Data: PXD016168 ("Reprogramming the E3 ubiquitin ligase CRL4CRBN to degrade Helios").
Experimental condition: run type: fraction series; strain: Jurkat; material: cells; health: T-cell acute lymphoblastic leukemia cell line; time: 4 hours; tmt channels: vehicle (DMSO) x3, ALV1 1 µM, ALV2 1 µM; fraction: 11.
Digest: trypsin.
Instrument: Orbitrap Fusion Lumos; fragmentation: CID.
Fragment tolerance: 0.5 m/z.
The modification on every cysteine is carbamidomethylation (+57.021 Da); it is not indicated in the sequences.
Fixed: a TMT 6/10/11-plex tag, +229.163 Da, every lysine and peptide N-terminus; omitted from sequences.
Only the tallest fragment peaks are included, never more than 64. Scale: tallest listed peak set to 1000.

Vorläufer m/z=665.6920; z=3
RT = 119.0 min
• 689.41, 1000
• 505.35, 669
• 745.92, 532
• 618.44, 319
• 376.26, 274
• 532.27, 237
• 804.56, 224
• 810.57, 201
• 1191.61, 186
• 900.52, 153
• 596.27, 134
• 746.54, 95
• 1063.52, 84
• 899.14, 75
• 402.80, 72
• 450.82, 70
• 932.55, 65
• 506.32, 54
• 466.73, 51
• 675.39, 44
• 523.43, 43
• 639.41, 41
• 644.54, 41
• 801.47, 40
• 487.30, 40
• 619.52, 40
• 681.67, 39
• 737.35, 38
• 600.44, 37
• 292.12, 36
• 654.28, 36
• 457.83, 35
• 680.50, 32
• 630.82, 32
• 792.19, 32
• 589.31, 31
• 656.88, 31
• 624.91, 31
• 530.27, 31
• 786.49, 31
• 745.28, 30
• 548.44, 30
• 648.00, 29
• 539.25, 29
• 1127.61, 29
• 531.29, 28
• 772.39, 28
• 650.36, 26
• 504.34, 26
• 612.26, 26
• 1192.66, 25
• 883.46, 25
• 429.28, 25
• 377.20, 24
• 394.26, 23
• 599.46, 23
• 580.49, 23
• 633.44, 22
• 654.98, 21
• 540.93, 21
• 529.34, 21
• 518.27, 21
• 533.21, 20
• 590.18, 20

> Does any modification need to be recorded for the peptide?
No, none.

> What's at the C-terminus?
It is lysine (K).

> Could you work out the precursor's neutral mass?
1994.054 Da [(m/z − 1.00728) × 3].

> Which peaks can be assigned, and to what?
376.26 = y1+, 377.20 = y1+ isotope, 450.82 = b6++, 487.30 = y2-H2O+, 505.35 = y2+, 506.32 = y2+ isotope, 529.34 = b3+, 532.27 = b7++, 548.44 = y6++, 596.27 = b8++, 600.44 = y3-H2O+, 618.44 = y3+, 619.52 = y3+ isotope, 689.41 = b9++, 745.92 = b10++, 772.39 = b5+, 786.49 = y4-H2O+, 804.56 = y4+, 810.57 = b11++, 900.52 = b6+, 932.55 = y5+, 1063.52 = b7+, 1191.61 = b8+, 1192.66 = b8+ isotope

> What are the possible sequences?
VAEDQQYQWLEK
Reliability: 99%
Lower-ranked matches: none close

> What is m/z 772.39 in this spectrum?
m/z 772.39 represents b5+, namely the first 5 residues (VAEDQ), charge 1+.